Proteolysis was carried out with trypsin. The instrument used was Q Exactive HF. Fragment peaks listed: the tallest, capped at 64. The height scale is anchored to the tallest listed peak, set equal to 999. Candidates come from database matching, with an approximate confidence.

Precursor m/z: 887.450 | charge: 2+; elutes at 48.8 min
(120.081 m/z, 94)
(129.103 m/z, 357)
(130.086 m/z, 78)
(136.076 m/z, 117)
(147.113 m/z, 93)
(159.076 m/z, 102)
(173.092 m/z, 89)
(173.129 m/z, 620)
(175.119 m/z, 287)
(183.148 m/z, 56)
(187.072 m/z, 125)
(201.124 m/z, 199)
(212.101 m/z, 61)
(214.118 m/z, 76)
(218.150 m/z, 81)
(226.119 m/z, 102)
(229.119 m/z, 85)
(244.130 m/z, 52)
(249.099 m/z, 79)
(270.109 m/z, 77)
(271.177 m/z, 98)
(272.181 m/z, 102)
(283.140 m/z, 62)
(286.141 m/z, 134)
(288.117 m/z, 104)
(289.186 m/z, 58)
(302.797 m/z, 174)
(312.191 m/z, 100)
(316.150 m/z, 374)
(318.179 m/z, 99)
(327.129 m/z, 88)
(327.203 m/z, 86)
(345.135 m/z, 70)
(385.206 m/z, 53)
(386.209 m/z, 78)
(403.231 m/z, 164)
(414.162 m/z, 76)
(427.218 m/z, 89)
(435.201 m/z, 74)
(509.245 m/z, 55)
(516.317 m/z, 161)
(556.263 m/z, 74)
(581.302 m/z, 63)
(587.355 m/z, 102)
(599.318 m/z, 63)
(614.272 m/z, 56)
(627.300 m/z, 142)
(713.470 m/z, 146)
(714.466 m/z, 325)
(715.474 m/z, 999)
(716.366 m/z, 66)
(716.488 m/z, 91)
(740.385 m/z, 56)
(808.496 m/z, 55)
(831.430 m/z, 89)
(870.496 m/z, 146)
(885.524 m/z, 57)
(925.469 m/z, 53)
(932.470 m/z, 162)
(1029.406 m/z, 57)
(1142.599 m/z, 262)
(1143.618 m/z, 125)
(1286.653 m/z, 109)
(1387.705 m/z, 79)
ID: SIDATGSPLTDEALNAAK - 99%
Chemical formula: C74H124N20O30
Calculated monoisotopic mass: 1772.8792 Da
Share of listed intensity explained: 45%
Bond coverage: 13 of 17
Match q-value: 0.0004
Measured neutral mass: 1772.885 Da
Ions assigned: 147.113 y1 +K, 218.150 y2 +A, 289.186 y3 +A, 403.231 y4 +N, 516.317 y5 +L, 587.355 y6 +A, 831.430 y8 +DE, 932.470 y9 +T, 1142.599 y11 +PL, 1286.653 y13 +GS, 1387.705 y14 +T, 201.124 b2 +SI, 316.150 b3 +D, 129.103 y1-18, 130.086 y1-17, 271.177 y3-18, 386.209 y4-17, 614.272 b7-18, 925.469 b10-18, 173.129 a2, 270.109 DAT-18 internal, 288.117 DAT internal, 312.191 PLT internal, 427.218 PLTD internal, 556.263 PLTDE internal, 627.300 PLTDEA internal